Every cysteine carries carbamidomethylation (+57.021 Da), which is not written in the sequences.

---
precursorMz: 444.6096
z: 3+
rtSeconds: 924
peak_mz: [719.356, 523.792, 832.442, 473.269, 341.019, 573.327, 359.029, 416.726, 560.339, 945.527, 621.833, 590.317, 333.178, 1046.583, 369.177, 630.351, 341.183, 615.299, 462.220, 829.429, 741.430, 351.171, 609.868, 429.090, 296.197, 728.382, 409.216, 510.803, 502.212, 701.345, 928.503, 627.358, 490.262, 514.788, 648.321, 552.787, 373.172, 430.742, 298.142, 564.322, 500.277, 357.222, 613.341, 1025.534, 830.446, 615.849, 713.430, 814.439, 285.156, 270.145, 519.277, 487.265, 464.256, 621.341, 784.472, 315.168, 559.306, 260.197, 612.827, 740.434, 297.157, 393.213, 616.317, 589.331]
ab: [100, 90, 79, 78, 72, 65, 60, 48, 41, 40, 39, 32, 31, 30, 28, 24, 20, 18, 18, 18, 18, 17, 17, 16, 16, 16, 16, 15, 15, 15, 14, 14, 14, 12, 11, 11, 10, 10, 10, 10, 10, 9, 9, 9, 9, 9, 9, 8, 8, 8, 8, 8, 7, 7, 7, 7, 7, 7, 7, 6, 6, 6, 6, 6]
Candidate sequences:
1. IVVAEGRPHLIK (prob. 0.90)
Modified residues: none; Formula: C61H106N18O15; Calculated mass: 1330.8085 Da; Intensity explained: 6%; Protein match: Pseudouridine synthase (rluB, Q1D5Q2); Species: Myxococcus xanthus; Residues the ladder does not order: A4-L10, I11-K12
Assignments: 260.20: y2, 510.80: y9++, 560.34: y10++, 609.87: y11++

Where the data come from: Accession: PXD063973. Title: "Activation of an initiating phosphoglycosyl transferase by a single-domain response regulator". Sampled organism(s): Myxococcus xanthus DK 1622. Conditions of this sample: strain: DK1622 background; material: cells. Proteins were subjected to digestion with trypsin. Precursors were fragmented using HCD; instrument: Orbitrap Exploris 480.